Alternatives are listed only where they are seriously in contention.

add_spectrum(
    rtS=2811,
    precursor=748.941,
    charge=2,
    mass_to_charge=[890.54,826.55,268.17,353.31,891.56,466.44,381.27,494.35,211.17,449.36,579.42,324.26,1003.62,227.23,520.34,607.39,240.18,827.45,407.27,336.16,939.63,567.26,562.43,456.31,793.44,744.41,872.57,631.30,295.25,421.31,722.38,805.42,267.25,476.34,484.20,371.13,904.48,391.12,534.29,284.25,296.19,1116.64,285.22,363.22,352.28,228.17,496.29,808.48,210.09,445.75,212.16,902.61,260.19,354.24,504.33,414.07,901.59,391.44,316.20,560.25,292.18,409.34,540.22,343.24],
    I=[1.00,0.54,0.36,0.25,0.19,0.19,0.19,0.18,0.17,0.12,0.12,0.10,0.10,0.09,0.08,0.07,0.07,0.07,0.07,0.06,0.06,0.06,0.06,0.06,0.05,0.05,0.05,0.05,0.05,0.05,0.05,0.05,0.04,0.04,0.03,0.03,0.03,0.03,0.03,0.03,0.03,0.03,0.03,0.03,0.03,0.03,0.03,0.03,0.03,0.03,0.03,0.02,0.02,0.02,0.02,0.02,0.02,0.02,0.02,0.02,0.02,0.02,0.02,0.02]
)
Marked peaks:
y2: 260.19
y3: 407.27
y4: 520.34
y6: 722.38
y7: 793.44
y8: 890.54
y8^2: 445.75
y9: 1003.62
y10: 1116.64
b2: 227.23
b3: 284.25
b4: 381.27
b5: 494.35
y8-H2O: 872.57
b4-H2O: 363.22
b5-H2O: 476.34
a4: 353.31
a5: 466.44
a6: 579.42
y8 isotope: 891.56
Top hit: LLGPLLPASDLM(ox)LK (prob. 99%)
PTMs: oxidation on M12
Monoisotopic mass: 1495.8684 Da
Intensity explained: 50%
Source protein: Glucocorticoid-induced transcript 1 protein (GLCCI1, Q86VQ1)
Position in protein: 465-478
Taxon: Homo sapiens
Observed mass: 1495.867 Da
Residues whose order the peaks leave open: S9-D10, L13-K14

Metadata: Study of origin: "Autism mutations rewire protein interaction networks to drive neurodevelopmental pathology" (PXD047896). The material is from Homo sapiens. Experimental condition: method: Orbitrap Fusion Lumos, label-free. The sample was digested using trypsin. Ions fragmented via HCD. Fragment tolerance: 0.5 m/z.